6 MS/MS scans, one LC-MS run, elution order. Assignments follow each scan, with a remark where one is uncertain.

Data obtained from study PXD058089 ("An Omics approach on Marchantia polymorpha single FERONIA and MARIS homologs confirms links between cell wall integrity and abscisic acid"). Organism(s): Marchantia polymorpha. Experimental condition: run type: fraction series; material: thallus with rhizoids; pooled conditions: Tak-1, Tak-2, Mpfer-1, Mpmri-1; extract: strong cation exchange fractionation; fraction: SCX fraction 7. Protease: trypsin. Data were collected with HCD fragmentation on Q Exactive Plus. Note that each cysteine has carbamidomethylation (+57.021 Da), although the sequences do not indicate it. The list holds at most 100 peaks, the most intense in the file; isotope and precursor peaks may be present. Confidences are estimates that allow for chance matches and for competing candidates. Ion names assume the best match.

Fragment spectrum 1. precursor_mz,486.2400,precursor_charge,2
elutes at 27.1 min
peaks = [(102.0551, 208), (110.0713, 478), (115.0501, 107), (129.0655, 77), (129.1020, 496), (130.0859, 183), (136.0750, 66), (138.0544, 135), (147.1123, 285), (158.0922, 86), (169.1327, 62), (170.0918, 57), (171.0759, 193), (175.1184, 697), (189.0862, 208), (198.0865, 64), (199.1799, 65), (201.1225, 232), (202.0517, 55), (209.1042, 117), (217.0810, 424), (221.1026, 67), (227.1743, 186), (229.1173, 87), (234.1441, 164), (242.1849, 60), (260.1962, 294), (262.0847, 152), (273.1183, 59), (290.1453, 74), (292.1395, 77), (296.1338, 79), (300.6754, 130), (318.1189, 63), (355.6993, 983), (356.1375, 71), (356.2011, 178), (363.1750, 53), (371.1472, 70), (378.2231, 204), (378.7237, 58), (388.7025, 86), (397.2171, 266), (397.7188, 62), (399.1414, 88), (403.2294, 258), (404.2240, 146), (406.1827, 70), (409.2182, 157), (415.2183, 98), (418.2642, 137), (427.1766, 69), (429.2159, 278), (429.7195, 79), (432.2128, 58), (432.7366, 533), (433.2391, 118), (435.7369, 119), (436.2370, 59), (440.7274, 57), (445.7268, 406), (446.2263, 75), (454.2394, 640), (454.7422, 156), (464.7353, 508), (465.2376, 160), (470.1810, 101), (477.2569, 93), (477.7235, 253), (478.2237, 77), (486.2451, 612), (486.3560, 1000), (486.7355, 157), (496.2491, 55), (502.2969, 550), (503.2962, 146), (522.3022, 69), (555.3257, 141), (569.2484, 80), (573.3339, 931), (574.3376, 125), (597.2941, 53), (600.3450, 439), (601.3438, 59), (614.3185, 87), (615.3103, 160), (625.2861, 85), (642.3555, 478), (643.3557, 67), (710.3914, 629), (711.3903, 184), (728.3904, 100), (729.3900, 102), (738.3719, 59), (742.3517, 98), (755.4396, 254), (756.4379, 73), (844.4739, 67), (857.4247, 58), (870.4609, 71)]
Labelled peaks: 175.1184 is y1, 110.0713 is H immonium, 477.7235 is parent-NH3++, 409.2182 is b4, 158.0922 is y1-NH3, 296.1338 is b3, 478.2237 is parent-NH3++ 13C, 318.1189 is y2-NH3
Interpretation: SHALDLCR, probability 45%
Likely interfering peptide: KAAQSEIEPVQTR [z=3] - 404.2240 is y3, 600.3450 is y5, 615.3103 is b6, 728.3904 is b7, 729.3900 is y6

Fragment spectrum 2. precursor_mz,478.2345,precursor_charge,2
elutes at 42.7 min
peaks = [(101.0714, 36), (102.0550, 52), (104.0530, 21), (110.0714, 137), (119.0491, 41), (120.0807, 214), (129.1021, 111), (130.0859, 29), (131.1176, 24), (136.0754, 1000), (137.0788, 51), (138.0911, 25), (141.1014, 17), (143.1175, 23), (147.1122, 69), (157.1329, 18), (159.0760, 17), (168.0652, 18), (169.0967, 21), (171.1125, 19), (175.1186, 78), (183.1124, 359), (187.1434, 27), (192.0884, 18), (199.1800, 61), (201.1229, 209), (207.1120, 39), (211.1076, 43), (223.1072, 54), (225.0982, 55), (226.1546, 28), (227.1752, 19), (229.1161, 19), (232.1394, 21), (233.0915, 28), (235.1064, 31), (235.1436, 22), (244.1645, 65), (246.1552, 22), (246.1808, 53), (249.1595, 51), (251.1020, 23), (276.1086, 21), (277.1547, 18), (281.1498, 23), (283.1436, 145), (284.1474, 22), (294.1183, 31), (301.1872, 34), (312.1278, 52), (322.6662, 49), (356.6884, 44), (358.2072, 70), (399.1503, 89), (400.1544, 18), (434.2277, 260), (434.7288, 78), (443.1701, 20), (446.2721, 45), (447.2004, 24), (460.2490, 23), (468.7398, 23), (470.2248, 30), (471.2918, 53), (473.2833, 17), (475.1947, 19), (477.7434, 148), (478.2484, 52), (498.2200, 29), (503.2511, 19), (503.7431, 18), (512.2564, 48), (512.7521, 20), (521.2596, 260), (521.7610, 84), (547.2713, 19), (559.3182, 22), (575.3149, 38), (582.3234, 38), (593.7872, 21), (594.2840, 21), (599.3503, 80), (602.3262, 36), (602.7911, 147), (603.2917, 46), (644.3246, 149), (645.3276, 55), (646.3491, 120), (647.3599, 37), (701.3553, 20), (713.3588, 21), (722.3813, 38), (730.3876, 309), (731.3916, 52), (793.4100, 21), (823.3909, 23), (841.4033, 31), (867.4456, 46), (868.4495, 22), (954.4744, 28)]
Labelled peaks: no assignments
Interpretation: no reliable match

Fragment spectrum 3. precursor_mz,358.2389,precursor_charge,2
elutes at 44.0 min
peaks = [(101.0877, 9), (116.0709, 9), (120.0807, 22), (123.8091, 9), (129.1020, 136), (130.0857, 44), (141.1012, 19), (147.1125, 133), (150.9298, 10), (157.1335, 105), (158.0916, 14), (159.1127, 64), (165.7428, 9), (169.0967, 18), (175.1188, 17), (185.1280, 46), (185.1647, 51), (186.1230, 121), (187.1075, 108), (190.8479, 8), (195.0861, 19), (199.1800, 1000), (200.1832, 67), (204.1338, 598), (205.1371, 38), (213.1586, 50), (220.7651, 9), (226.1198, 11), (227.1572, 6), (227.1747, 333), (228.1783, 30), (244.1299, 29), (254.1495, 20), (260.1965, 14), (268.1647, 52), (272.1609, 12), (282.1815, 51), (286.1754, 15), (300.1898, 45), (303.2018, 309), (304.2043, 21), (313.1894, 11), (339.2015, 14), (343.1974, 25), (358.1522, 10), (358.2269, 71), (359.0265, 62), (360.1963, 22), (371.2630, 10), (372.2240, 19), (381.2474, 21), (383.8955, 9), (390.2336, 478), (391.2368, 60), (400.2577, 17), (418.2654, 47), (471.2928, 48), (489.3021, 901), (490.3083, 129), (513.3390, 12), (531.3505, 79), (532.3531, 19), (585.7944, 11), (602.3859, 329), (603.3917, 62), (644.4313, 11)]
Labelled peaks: 199.1800 is a2, 489.3021 is y5, 204.1338 is y2, 390.2336 is y4, 227.1747 is b2, 602.3859 is y6, 303.2018 is y3, 129.1020 is y1-H2O, 147.1125 is y1, 490.3083 is y5 13C, 186.1230 is y2-H2O, 187.1075 is y2-NH3, 200.1832 is a2 13C, 603.3917 is y6 13C, 391.2368 is y4 13C, 282.1815 is LVS-H2O internal, 185.1647 is LV-CO internal, 213.1586 is LV internal, 471.2928 is y5-H2O, 300.1898 is LVS internal, 130.0857 is y1-NH3, 205.1371 is y2 13C, 228.1783 is b2 13C, 244.1299 is SVG internal, 343.1974 is VSVG internal, 304.2043 is y3 13C, 372.2240 is y4-H2O, 286.1754 is y3-NH3, 226.1198 is SVG-H2O internal
Interpretation: LLVSVGK, probability 99%
Explained intensity: 85% | Backbone bonds with an ion: 6 of 6

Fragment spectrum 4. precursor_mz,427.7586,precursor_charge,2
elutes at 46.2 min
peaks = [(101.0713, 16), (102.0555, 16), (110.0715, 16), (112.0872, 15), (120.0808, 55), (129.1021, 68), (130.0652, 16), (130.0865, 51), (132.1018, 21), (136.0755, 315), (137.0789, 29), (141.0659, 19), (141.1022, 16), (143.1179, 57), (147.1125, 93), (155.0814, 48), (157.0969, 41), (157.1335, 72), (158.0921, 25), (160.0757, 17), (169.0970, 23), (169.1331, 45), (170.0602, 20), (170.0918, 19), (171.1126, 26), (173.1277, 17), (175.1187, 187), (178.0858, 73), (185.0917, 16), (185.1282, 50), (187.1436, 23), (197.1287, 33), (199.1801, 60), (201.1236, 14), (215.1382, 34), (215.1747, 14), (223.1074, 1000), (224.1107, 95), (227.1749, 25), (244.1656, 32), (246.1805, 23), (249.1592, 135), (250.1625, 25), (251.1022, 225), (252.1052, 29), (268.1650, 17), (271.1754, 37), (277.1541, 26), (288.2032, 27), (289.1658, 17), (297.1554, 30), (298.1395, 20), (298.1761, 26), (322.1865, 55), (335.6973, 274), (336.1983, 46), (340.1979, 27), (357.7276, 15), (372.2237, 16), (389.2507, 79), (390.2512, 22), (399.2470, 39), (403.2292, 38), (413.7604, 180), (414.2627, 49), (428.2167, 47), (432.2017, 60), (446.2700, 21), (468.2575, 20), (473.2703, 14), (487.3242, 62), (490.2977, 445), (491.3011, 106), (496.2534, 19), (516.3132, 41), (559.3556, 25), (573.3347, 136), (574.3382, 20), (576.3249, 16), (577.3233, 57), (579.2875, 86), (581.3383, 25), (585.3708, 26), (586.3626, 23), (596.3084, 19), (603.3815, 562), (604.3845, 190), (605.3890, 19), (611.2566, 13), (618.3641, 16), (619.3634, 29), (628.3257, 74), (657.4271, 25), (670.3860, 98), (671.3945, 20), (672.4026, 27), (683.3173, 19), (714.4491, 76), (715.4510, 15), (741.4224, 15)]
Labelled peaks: 335.6973 is y6++, 175.1187 is y1, 573.3347 is y5, 670.3860 is y6, 157.1335 is a2, 185.1282 is b2, 336.1983 is y6++ 13C, 516.3132 is y4, 403.2292 is y3, 158.0921 is y1-NH3, 574.3382 is y5 13C, 671.3945 is y6 13C, 112.0872 is R-NH3 immonium, 741.4224 is y7
Interpretation: IAPGLIDR, probability 95%
Explained intensity: 15% | Backbone bonds with an ion: 6 of 7

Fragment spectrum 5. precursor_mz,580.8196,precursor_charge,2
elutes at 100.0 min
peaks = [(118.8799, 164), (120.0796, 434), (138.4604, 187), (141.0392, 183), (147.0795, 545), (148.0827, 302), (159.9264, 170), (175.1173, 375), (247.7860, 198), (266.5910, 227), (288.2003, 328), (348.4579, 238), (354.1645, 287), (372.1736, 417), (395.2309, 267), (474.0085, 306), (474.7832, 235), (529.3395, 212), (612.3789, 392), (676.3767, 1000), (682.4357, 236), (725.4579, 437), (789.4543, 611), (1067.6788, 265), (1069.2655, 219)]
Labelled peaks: no assignments
Interpretation: unassigned

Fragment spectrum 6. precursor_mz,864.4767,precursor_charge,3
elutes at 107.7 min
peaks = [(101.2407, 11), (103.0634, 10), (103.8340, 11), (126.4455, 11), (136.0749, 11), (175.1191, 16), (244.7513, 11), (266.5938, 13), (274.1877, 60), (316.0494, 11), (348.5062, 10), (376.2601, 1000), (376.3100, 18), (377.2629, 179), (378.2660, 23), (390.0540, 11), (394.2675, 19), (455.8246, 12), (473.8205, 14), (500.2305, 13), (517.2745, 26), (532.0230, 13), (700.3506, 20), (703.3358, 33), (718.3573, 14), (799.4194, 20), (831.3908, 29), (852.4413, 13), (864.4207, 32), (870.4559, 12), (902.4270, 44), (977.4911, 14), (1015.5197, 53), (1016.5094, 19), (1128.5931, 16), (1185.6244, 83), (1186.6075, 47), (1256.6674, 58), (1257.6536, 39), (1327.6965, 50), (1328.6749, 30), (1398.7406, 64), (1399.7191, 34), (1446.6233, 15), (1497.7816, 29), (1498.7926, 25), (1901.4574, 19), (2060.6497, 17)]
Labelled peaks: no assignments
Interpretation: unassigned